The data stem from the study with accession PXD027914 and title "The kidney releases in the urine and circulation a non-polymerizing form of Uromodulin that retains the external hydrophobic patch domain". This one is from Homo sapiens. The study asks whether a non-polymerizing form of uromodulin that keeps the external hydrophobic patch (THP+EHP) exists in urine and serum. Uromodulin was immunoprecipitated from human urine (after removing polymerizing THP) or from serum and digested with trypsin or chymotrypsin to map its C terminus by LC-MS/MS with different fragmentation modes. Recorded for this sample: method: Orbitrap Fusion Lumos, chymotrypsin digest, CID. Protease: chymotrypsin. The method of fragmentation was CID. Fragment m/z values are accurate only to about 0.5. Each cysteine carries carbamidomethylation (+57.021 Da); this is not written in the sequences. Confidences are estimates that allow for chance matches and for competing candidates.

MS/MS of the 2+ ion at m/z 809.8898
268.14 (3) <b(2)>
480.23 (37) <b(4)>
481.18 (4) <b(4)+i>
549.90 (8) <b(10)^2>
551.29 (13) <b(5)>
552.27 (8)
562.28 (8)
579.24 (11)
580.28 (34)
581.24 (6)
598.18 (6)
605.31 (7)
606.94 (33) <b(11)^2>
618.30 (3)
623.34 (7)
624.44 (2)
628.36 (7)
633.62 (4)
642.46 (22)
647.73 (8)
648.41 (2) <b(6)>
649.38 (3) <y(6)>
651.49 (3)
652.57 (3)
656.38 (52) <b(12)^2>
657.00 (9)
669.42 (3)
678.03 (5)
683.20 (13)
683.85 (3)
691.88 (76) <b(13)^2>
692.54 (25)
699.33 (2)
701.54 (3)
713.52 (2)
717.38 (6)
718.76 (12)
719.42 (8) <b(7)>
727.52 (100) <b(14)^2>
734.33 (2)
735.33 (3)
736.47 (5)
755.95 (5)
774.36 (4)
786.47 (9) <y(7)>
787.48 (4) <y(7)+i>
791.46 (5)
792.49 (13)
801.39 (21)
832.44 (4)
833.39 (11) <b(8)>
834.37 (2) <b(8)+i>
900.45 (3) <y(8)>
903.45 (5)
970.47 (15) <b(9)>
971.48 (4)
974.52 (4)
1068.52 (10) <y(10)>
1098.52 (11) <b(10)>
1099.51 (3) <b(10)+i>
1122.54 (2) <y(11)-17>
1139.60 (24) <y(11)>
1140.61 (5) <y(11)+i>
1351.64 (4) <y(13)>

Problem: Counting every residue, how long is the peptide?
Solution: Residue count: 15.

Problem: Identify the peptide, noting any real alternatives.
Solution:
* [-17.0265]-QRPDAPANHQNVAAF (prob. 99%)

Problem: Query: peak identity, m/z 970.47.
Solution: The ion observed at m/z 970.47 is b(9). It represents the first 9 residues (QRPDAPANH), charge 1+.

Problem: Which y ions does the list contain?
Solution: y6, y7, y8, y10, y11 and y13.

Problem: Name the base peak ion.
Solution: m/z 727.52 = b(14)^2; the first 14 residues (QRPDAPANHQNVAA), charge 2+.